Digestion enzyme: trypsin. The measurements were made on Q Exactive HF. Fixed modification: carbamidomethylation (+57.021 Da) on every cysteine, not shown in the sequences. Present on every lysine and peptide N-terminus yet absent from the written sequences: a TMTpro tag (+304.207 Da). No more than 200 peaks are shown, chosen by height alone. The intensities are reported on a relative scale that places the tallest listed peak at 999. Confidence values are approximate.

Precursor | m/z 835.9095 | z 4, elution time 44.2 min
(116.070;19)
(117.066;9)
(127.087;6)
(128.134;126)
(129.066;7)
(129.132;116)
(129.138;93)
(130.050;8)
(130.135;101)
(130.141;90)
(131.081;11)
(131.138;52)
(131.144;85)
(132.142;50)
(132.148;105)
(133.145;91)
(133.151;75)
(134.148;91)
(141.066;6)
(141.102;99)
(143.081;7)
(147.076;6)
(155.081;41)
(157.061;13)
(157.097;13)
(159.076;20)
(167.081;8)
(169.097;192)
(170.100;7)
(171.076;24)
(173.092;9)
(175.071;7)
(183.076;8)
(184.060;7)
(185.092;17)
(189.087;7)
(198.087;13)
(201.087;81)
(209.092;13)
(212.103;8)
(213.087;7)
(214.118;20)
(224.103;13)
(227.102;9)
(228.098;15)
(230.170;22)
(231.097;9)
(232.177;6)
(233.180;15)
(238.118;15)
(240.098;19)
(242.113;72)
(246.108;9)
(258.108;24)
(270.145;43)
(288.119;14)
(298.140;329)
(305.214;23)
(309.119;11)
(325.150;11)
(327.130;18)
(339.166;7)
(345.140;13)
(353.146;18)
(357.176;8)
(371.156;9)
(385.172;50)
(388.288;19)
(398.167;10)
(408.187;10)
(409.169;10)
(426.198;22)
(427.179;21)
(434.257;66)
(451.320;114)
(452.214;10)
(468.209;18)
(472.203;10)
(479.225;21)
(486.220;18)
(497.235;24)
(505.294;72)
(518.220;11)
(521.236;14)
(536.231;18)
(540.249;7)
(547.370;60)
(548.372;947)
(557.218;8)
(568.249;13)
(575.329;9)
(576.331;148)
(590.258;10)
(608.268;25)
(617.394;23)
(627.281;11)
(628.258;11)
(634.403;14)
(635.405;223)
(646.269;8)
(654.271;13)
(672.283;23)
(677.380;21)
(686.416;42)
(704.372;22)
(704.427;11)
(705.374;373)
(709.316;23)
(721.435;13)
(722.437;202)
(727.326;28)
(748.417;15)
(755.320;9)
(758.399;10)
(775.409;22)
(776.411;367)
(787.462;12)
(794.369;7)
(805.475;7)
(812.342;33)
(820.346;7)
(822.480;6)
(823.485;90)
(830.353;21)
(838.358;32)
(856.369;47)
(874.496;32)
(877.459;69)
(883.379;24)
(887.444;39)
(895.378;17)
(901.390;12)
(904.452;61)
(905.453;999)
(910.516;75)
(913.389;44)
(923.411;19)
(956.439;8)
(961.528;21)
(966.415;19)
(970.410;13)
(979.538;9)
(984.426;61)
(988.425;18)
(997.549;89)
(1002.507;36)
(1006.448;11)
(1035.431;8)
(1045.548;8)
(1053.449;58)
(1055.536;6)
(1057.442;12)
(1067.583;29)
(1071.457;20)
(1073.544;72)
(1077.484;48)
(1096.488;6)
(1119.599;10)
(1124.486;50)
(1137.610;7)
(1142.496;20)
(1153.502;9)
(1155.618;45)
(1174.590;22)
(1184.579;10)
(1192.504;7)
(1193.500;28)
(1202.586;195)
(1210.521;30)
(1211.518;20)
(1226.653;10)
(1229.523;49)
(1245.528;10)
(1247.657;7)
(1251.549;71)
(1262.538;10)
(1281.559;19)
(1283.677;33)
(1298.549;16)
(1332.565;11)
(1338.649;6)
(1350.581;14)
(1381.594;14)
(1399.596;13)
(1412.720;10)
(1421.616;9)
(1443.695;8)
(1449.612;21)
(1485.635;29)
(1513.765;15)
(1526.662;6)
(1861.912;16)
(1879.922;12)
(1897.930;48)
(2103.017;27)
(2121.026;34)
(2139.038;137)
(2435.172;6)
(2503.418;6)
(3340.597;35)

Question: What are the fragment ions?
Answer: y1 451.320, y2 548.372, y3 635.405, y4 722.437, y5 823.485, y6 910.516, y7 997.549, y9 1155.618, y10 1226.653, y11 1283.677, y12 1412.720, y13 1513.765, y17 1897.930, y20 2139.038, b1 434.257, b2 505.294, b3 576.331, b4 705.374, b5 776.411, b6 905.453, b7 1002.507, b8 1073.544, b9 1202.586, b12 1443.695, y3-H2O 617.394, y4-H2O 704.427, y5-H2O 805.475, y7-H2O 979.538, y9-H2O 1137.610, y17-H2O 1879.922, y20-H2O 2121.026, b5-H2O 758.399, b6-H2O 887.444, b8-H2O 1055.536, b9-H2O 1184.579, b11-H2O 1338.649, a4 677.380, a5 748.417, a6 877.459, a8 1045.548, a9 1174.590, p 3340.597, int. PG-CO 127.087, int. GA 129.066, int. SA-CO 131.081, int. SA-H2O 141.066, int. PA-CO 141.102, int. AA 143.081, int. SS-CO 147.076, int. PG 155.081, int. SS-H2O 157.061, int. SP-CO 157.097, int. SA 159.076, int. SP-H2O 167.081, int. PA 169.097, int. ST-H2O 171.076, int. AE-CO 173.092, int. SS 175.071, int. AE-H2O 183.076, int. SP 185.092, int. ST 189.087, int. AE 201.087, int. EP-H2O 209.092, int. ET-H2O 213.087, int. PGS-H2O 224.103, int. EP 227.102, int. SAS-H2O 228.098, int. ET 231.097, int. EGA-H2O 240.098, int. PGS 242.113, int. SAS 246.108, int. EGA 258.108, int. SAE 288.119, int. AEP 298.140, int. PGSP 339.166, int. EGAS 345.140, int. EPGS 371.156, int. PSAE 385.172, int. PGSPS 426.198, int. PAEPG 452.214, int. PSAET 486.220, int. PGSPSA 497.235, whole tag 305.214, reporter 128.134, reporter 129.132, reporter 129.138, reporter 130.135, reporter 130.141, reporter 131.138, reporter 131.144, reporter 132.142, reporter 132.148, reporter 133.145, reporter 133.151, reporter 134.148, int. PA isotope 170.100

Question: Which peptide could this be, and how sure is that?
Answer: EAAEAEPAEPGSPSAETEGASASSTSSPK, 0.99

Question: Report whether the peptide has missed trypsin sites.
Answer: Zero.

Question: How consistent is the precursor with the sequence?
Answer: Error +0.1 ppm vs. calculated m/z 835.9095.